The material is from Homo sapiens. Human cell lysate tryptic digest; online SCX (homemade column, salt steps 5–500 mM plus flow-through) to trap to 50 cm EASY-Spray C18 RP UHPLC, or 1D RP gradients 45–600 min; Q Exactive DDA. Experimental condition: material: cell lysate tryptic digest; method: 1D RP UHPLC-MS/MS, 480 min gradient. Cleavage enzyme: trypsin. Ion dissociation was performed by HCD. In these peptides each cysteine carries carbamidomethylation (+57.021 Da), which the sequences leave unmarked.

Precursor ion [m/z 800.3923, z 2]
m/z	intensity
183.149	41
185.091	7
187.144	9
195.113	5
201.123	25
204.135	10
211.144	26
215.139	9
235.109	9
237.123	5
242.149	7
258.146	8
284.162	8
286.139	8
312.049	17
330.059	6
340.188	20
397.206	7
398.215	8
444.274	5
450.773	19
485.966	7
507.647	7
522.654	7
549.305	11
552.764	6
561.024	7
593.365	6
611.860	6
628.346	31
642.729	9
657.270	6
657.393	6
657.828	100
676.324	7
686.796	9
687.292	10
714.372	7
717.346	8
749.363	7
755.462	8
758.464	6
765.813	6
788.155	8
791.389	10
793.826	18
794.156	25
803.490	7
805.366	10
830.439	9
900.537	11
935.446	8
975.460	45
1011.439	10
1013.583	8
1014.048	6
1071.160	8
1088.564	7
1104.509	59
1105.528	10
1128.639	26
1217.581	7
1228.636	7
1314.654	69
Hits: {"[Carbamyl]-EIPIEGLEFMGHGK": "99%"}
Calculated mass: 1598.7763 Da
Mass error: -3.9 ppm
Intensity explained: 42%
Cleavages seen: 9 of 13
Protein: TP53-regulated inhibitor of apoptosis 1 (TRIAP1, O43715)
Position in protein: 56-69
Residues the ladder does not order: G6-L7, F9-M10, G11-H12, G13-K14
What each peak is: 657.828 = y12++ | 1314.654 = y12 | 1104.509 = y10 | 975.460 = y9 | 340.188 = internal-PIE | 805.366 = y7 | 204.135 = y2 | 791.389 = parent-H2O++ | 258.146 = a2 | 398.215 = y4 | 286.139 = b2 | 1217.581 = y11 | 397.206 = internal-PIEG | 676.324 = y6 | 714.372 = y13++ | 552.764 = y10++